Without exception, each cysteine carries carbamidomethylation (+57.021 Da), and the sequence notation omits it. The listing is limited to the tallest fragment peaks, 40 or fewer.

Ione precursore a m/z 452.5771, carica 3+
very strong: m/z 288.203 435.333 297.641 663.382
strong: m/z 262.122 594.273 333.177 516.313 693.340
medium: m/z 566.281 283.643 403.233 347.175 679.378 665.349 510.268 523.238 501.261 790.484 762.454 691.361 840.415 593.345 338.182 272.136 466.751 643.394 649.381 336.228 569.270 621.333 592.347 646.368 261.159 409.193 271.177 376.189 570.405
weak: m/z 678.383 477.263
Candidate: RDHGGAVFIDLR
Assignment confidence: 99%
Modified residues: none; Molecular formula: C59H94N20O17; Backbone bonds with an ion: 8 of 11; Organism: Myxococcus xanthus; Neutral mass: 1354.709 Da; Order taken from the database: R1-D2, L11-R12
Ion assignments:
mz,ion
261.159,int(FI)
262.122,b5(2+)
271.177,y2-NH3
272.136,b2
288.203,y2
297.641,b6(2+)
347.175,b7(2+)
376.189,int(FID)
403.233,y3
409.193,b3
516.313,y4
523.238,b5
566.281,a6
594.273,b6
663.382,y5
665.349,a7
693.340,b7
762.454,y6
840.415,b8

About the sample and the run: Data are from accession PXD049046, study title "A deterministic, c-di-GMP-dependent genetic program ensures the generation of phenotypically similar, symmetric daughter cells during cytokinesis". Sample origin: Myxococcus xanthus. Recorded for this sample: material: cells; treatment: biotin 100 µM and cephalexin 35 µg/ml; time: 4 h; medium: 1% CTT liquid medium; extract: streptavidin enrichment of biotinylated proteins, on-bead tryptic digest. Protease used: trypsin. Instrument used: Orbitrap Exploris 480. Fragmentation used: HCD.